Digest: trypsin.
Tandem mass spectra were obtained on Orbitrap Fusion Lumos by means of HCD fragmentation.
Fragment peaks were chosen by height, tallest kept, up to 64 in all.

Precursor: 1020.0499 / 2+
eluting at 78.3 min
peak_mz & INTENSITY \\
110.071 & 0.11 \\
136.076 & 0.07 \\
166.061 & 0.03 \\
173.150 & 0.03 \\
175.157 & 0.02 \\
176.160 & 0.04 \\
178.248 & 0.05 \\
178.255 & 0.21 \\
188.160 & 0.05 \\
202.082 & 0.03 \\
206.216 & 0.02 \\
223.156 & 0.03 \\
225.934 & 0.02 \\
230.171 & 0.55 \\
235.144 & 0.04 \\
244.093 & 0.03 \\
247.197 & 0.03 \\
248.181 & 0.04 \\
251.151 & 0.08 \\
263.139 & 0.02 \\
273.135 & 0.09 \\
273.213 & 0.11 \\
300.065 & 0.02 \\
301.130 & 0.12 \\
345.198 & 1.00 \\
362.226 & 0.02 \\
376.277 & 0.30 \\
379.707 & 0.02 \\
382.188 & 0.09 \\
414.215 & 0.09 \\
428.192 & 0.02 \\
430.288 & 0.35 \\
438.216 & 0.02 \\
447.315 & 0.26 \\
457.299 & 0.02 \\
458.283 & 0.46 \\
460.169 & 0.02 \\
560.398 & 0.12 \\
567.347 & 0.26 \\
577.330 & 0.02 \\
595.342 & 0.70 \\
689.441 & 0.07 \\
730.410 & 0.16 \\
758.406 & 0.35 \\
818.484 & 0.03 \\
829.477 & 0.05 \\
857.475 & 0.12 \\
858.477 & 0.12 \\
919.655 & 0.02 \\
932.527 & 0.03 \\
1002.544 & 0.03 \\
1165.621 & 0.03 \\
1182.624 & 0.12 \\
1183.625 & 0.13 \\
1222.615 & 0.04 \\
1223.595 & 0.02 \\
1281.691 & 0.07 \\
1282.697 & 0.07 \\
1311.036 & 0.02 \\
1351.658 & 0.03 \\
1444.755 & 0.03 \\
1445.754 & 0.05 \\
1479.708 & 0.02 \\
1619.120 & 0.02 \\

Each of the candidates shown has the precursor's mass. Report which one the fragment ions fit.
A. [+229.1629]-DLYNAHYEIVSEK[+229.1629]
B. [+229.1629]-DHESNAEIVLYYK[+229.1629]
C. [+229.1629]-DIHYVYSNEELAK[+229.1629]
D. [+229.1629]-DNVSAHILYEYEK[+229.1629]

It is C, [+229.1629]-DIHYVYSNEELAK[+229.1629]. For the b and y ions, the match counts are 3 for A, 2 for B, 15 for C and 2 for D.

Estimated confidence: secure, 99%
Identified fragments:
345.198: b1
595.342: b3
230.171: intact tag
458.283: b2
758.406: b4
430.288: a2
376.277: y1
447.315: y2
567.347: a3
730.410: a4
1183.625: y8 iso1
301.130: int(HY)
560.398: y3
858.477: b5 iso1
857.475: b5
1182.624: y8
110.071: imm(H)
273.135: int(HY-CO)
414.215: int(IHY)
251.151: int(IH)
1282.697: y9 iso1
136.076: imm(Y)
689.441: y4
1281.691: y9
829.477: a5
1445.754: y10 iso1
235.144: int(YV-CO)
223.156: int(IH-CO)
932.527: y6
1444.755: y10
202.082: int(SN)
244.093: int(NE)
818.484: y5
1479.708: b10
577.330: b3-H2O
460.169: int(SNEE)
263.139: int(YV)